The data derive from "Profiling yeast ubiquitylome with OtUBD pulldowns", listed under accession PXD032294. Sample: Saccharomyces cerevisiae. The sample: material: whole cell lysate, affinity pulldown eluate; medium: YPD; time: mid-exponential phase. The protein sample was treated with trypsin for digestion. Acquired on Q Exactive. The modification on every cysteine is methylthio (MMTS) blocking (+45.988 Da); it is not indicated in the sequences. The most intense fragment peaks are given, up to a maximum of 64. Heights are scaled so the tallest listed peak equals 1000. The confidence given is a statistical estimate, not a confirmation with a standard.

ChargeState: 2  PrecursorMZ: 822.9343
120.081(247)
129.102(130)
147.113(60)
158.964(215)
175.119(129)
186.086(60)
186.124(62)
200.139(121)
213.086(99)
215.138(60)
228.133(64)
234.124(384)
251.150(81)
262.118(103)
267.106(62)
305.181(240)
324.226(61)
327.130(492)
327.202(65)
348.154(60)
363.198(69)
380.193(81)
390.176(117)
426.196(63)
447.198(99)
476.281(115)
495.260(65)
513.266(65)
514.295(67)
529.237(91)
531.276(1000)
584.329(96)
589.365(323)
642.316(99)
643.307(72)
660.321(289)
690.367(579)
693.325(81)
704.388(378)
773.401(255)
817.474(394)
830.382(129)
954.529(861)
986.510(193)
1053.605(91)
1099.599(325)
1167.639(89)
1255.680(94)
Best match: NFQGVINVIEPETGK [0.99]
Molecular formula: C73H117N19O24
Monoisotopic mass: 1643.8519 Da
Mass error: +1.3 ppm
Bond coverage: 10 of 14
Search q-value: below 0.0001
Species: Saccharomyces cerevisiae
Order taken from the database: N1-F2, V8-I9, P11-E12, T13-G14
Identified fragments: y1 at 147.113; y3 at 305.181; y5 at 531.276; y6 at 660.321; y9 at 986.510; y10 at 1099.599; y12 at 1255.680; b2 at 262.118; b3 at 390.176; b4 at 447.198; b7 at 773.401; y1-H2O at 129.102; y2-H2O at 186.124; y5-H2O at 513.266; b5-NH3 at 529.237; b6-NH3 at 642.316; a2 at 234.124; internal-QG at 186.086; internal-IN-CO at 200.139; internal-IN at 228.133; internal-VIN at 327.202; immonium F at 120.081